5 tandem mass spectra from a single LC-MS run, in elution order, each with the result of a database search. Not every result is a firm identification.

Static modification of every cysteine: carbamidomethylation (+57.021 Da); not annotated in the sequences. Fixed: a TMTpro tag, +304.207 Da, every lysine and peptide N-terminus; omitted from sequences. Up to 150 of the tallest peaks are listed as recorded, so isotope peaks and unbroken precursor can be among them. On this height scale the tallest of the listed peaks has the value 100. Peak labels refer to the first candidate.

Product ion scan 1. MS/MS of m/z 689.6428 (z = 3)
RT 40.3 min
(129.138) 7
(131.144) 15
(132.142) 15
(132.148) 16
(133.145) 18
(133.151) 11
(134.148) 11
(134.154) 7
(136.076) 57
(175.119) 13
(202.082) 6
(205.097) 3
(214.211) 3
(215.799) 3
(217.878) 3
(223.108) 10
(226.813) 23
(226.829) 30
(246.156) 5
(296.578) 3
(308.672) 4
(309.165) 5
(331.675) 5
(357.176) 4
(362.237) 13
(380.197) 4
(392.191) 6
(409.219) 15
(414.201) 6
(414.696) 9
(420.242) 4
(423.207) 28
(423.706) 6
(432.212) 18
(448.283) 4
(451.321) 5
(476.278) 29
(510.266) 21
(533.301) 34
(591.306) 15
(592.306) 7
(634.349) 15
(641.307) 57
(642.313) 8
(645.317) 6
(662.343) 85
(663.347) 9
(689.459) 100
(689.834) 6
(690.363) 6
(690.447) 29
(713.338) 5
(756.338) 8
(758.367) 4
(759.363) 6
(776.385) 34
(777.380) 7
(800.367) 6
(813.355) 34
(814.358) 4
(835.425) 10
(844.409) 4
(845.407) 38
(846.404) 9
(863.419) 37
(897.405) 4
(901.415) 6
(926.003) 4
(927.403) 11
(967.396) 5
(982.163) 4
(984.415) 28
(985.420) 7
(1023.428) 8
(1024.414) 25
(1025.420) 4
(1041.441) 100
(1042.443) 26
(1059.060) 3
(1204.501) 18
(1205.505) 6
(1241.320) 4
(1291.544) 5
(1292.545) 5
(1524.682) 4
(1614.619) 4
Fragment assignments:
175.119 y1
246.156 y2
409.219 y3
510.266 y4
641.307 y5
756.338 y6
813.355 y7
927.403 y8
984.415 y9
1041.441 y10
1204.501 y11
1291.544 y12
362.237 b1
476.278 b2
533.301 b3
662.343 b4
776.385 b5
863.419 b6
392.191 y3-NH3
967.396 y9-NH3
1023.428 y10-H2O
1024.414 y10-NH3
645.317 b4-NH3
759.363 b5-NH3
845.407 b6-H2O
448.283 a2
634.349 a4
835.425 a6
202.082 int. NS
136.076 imm(Y)
129.138 tag reporter
131.144 tag reporter
132.142 tag reporter
132.148 tag reporter
133.145 tag reporter
133.151 tag reporter
134.148 tag reporter
134.154 tag reporter
642.313 y5 iso1
663.347 b4 iso1
814.358 y7 iso1
846.404 b6-H2O iso1
985.420 y9 iso1
1025.420 y10-NH3 iso1
1042.443 y10 iso1
1205.505 y11 iso1
1292.545 y12 iso1
Proposed peptide: GNGENSYGGNGDMTYAR
Posterior probability: 99%
Monoisotopic mass: 2065.9084 Da
Bond coverage: 16 of 16
Neutral mass: 2065.907 Da

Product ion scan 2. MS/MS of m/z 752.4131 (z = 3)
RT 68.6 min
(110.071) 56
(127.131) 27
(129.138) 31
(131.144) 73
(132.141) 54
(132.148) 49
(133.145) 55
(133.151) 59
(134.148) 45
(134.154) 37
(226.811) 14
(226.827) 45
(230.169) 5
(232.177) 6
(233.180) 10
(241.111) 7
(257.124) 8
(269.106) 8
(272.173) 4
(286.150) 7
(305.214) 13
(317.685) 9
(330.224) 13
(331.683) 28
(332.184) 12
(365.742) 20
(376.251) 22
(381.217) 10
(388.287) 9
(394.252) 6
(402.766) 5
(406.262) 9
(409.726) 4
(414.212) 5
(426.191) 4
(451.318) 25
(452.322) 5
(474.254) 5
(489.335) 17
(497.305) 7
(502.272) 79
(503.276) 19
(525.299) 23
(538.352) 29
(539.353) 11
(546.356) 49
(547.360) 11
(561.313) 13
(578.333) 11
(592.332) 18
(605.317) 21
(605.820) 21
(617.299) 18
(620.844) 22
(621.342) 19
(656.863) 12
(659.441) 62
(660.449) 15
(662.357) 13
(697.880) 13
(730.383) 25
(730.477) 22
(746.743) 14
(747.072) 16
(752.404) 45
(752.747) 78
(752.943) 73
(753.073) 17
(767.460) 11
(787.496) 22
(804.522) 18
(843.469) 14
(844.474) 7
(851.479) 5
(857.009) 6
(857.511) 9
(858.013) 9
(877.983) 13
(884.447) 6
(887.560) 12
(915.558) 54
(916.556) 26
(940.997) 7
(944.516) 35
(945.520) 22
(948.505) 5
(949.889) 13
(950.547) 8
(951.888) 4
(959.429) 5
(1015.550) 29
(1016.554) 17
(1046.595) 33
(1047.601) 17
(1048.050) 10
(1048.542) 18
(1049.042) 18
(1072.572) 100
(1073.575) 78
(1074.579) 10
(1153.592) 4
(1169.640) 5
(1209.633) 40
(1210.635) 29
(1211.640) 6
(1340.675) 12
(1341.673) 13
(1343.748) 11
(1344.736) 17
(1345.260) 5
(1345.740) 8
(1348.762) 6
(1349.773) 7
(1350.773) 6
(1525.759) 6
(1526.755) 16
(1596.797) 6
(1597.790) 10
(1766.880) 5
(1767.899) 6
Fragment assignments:
502.272 y4
617.299 y5
730.383 y6
843.469 y7
944.516 y8
1015.550 y9
1072.572 y10
1209.633 y11
605.317 y11^2+
1340.675 y12
1525.759 y14
1596.797 y15
1766.880 y17
376.251 b1
489.335 b2
546.356 b3
659.441 b4
730.477 b5
787.496 b6
915.558 b7
1046.595 b8
592.332 b9^2+
620.844 b10^2+
286.150 y2-NH3
414.212 y3-NH3
697.880 b12-H2O^2+
887.560 a7
746.743 parent-NH3^3+
241.111 int. MH-CO
257.124 int. QQ
269.106 int. MH
110.071 imm(H)
305.214 whole tag
127.131 tag reporter
129.138 tag reporter
131.144 tag reporter
132.141 tag reporter
132.148 tag reporter
133.145 tag reporter
133.151 tag reporter
134.148 tag reporter
134.154 tag reporter
503.276 y4 iso1
547.360 b3 iso1
605.820 y11^2+ iso1
621.342 b10^2+ iso1
660.449 b4 iso1
747.072 parent-NH3^3+ iso1
844.474 y7 iso1
916.556 b7 iso1
945.520 y8 iso1
1016.554 y9 iso1
1047.601 b8 iso1
1073.575 y10 iso1
1074.579 y10 iso2
1210.635 y11 iso1
1211.640 y11 iso2
1341.673 y12 iso1
1597.790 y15 iso1
Proposed peptide: ALGIAGQMHGATLLDAQQR
Posterior probability: 99%
Monoisotopic mass: 2254.2177 Da
Bond coverage: 15 of 18
Neutral mass: 2254.217 Da

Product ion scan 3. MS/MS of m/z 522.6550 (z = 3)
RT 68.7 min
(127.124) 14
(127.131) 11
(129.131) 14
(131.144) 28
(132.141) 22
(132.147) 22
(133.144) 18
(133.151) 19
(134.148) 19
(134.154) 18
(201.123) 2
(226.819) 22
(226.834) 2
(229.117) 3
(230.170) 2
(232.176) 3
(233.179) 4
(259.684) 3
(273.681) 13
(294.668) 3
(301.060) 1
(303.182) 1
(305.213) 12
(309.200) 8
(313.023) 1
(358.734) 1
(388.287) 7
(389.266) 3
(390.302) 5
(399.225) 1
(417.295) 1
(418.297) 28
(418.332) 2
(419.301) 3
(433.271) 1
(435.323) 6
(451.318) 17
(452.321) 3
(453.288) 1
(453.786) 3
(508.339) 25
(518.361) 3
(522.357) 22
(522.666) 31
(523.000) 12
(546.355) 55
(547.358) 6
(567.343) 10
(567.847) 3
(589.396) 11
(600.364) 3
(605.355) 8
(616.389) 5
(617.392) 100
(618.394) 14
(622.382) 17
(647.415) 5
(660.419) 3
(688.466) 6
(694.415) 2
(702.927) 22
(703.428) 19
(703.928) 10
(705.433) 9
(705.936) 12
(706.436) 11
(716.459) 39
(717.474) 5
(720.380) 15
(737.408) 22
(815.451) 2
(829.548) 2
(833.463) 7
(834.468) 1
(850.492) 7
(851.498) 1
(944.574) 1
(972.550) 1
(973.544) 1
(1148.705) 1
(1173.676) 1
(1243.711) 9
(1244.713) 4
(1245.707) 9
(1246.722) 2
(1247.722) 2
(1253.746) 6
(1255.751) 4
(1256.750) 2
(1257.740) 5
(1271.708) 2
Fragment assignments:
451.318 y1
508.339 y2
622.382 y3
737.408 y4
850.492 y5
418.297 b1
546.355 b2
617.392 b3
716.459 b4
829.548 b5
944.574 b6
605.355 y3-NH3
303.182 y3-NH3^2+
720.380 y4-NH3
833.463 y5-NH3
600.364 b3-NH3
390.302 a1
518.361 a2
589.396 a3
688.466 a4
201.123 int. LD-CO
229.117 int. LD
399.225 int. AVLD
305.213 whole tag
127.124 tag reporter
127.131 tag reporter
129.131 tag reporter
131.144 tag reporter
132.141 tag reporter
132.147 tag reporter
133.144 tag reporter
133.151 tag reporter
134.148 tag reporter
134.154 tag reporter
419.301 b1 iso1
452.321 y1 iso1
547.358 b2 iso1
618.394 b3 iso1
834.468 y5-NH3 iso1
851.498 y5 iso1
Proposed peptide: LQAVLDNGK
Posterior probability: 99%
Monoisotopic mass: 1564.9434 Da
Bond coverage: 8 of 8
Neutral mass: 1564.943 Da

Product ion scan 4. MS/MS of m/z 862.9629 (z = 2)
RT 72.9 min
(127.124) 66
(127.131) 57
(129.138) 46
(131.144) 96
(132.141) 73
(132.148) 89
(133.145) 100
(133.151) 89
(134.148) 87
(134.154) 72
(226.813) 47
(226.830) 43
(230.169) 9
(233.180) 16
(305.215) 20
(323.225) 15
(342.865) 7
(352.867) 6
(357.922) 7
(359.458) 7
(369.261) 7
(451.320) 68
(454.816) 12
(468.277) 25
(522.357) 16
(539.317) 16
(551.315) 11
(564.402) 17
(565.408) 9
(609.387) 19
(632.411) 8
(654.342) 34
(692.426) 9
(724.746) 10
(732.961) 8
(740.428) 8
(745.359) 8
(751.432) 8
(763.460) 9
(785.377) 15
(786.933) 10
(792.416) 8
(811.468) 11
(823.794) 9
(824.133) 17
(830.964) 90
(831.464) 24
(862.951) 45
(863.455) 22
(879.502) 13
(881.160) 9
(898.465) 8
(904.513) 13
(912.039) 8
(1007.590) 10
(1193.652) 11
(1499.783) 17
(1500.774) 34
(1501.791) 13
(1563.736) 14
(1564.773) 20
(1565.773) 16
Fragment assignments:
451.320 y1
522.357 y2
609.387 y3
740.428 y4
811.468 y5
468.277 b1
539.317 b2
654.342 b3
1007.590 y7-CH4SO
1193.652 y9-CH4SO
830.964 parent-CH4SO^2+
305.215 whole tag
127.124 tag reporter
127.131 tag reporter
129.138 tag reporter
131.144 tag reporter
132.141 tag reporter
132.148 tag reporter
133.145 tag reporter
133.151 tag reporter
134.148 tag reporter
134.154 tag reporter
831.464 parent-CH4SO^2+ iso1
Proposed peptide: YADM[Oxidation]LAMSAK
Posterior probability: 55%
Competing matches: YADMLAM[Oxidation]SAK, 40%
The doubt is over which residue is modified.
Neutral mass: 1723.911 Da

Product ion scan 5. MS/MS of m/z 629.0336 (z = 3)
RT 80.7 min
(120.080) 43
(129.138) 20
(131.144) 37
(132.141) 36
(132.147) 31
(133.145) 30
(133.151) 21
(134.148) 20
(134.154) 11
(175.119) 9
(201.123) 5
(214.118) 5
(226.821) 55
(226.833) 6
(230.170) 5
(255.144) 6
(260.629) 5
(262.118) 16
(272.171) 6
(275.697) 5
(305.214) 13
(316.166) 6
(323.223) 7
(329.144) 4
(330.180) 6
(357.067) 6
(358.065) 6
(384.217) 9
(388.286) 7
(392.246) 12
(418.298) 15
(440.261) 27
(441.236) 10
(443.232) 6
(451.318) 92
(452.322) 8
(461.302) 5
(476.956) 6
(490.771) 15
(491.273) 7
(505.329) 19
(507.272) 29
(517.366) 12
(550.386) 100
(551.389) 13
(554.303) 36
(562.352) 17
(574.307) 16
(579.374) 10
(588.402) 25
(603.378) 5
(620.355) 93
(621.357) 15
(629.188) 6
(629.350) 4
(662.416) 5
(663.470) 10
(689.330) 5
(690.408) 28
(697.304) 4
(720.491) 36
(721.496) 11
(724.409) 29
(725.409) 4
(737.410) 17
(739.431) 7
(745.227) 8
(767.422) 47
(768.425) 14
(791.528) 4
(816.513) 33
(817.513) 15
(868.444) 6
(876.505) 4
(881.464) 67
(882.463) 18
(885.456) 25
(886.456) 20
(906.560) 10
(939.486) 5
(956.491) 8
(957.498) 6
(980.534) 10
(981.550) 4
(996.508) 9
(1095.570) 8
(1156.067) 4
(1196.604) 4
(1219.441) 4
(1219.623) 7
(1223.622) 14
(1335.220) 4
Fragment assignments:
175.119 y1
574.307 y4
689.330 y5
885.456 y7
443.232 y7^2+
956.491 y8
418.298 b1
517.366 b2
588.402 b3
816.513 b5
305.214 whole tag
129.138 tag reporter
131.144 tag reporter
132.141 tag reporter
132.147 tag reporter
133.145 tag reporter
133.151 tag reporter
134.148 tag reporter
134.154 tag reporter
817.513 b5 iso1
886.456 y7 iso1
957.498 y8 iso1
Proposed peptide: LVAIDIAPVDYHVR
Posterior probability: 90%
Monoisotopic mass: 1884.0794 Da
Bond coverage: 9 of 13
Neutral mass: 1884.079 Da
Further peaks fit a co-eluting peptide: SDLFNVNAGIVK, 3+, precursor 629.04. Ions: y1 451.318, b2 507.272, y2 550.386, b3 620.355, y3 663.470, y4 720.491, b4 767.422, y5 791.528, b5 881.464, b6 980.534

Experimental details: Protease: trypsin. Tandem mass spectra were obtained on Orbitrap Fusion Lumos.